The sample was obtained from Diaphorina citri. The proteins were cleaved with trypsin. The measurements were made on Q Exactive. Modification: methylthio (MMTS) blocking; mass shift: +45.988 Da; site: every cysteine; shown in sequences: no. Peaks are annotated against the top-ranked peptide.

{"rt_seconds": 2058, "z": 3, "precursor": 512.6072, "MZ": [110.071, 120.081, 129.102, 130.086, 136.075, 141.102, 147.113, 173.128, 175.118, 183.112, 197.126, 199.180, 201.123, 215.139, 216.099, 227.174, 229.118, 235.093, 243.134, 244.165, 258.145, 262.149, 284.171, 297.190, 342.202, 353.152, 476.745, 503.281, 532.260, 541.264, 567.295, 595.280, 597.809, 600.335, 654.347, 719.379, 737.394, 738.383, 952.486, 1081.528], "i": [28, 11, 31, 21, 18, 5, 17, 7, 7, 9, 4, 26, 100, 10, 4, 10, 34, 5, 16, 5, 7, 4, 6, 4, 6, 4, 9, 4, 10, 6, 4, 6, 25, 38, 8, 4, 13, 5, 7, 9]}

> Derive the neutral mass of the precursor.
1534.800 Da = 3 × (m/z − 1.00728).

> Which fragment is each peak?
147.113,y1
503.281,y5
600.335,y6
737.394,y7
952.486,y9
476.745,y9^2
1081.528,y10
541.264,y10^2
597.809,y11^2
654.347,y12^2
229.118,b2
342.202,b3
129.102,y1-H2O
130.086,y1-NH3
258.145,y2-H2O
719.379,y7-H2O
532.260,y10-H2O^2
201.123,a2
199.180,internal LI-CO
215.139,internal LE-CO
216.099,internal SQ
227.174,internal LI
243.134,internal LE
110.071,H immonium

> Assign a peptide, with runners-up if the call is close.
DLILESQHPGGLEK (prob. 0.99)

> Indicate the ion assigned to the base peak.
The peak at m/z 201.123 is assigned to a2, which represents the first 2 residues (DL), charge 1+, minus CO.